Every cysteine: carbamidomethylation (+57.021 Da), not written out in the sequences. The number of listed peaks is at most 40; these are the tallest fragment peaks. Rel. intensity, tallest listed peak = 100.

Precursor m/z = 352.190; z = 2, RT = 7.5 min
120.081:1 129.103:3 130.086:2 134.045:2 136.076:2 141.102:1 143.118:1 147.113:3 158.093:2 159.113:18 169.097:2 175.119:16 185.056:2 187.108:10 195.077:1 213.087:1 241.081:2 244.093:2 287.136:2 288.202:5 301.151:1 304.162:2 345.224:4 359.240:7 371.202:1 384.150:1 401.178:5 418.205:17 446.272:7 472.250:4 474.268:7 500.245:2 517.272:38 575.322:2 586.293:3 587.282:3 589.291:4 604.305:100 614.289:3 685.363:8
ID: TGAAVQ[+0.9840]R
Match confidence: 75%
Precursor neutral mass: 702.365 Da
What each peak is: 175.119: y1, 474.268: y4, 158.093: y1-NH3, 287.136: y2-NH3, 304.162: y2, 301.151: b4

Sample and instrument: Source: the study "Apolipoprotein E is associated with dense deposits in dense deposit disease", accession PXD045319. The origin of the sample is Homo sapiens. Sample details: material: laser-microdissected glomeruli (FFPE kidney biopsy). The proteins were cleaved with trypsin.